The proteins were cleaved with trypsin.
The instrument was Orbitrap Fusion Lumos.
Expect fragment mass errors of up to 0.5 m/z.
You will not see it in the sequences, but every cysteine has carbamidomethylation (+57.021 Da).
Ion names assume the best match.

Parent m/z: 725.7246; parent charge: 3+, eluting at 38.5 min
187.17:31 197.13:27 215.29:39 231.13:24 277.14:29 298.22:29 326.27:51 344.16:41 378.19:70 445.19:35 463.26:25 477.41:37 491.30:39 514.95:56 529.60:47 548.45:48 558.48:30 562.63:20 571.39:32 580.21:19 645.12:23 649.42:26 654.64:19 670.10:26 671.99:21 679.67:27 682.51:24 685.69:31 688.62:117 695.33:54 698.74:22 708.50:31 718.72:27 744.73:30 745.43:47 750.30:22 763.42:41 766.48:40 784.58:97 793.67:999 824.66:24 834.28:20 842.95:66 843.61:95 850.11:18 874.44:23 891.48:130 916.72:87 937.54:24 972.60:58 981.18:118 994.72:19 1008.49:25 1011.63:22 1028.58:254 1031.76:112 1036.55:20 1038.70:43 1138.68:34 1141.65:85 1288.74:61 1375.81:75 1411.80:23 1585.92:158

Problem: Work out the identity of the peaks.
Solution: 793.67 = y13^2, 1028.58 = y8, 1585.92 = y13, 891.48 = y7, 981.18 = y16^2, 688.62 = y11^2, 1031.76 = y17^2, 784.58 = y13-18^2, 916.72 = y15^2, 1141.65 = y9, 1375.81 = y11, 842.95 = y14^2, 1288.74 = y10, 514.95 = y8^2, 326.27 = b3-18, 548.45 = y4, 344.16 = b3, 763.42 = y6, 215.29 = b2, 491.30 = b4, 571.39 = y9^2, 187.17 = a2, 197.13 = b2-18, 649.42 = y5, 463.26 = a4, 874.44 = y7-17, 645.12 = y10^2, 1011.63 = y8-17

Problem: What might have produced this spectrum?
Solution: ITEFVPLSFIHQNTPLYR (99%)

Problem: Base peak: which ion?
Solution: m/z 793.67 is assigned as y13^2, that is, the last 13 residues (PLSFIHQNTPLYR), charge 2+.

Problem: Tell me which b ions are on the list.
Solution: b2, b3 and b4.

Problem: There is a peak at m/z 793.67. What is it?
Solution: Identity of m/z 793.67: y13^2 - the last 13 residues (PLSFIHQNTPLYR), charge 2+.

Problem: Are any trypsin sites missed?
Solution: None present.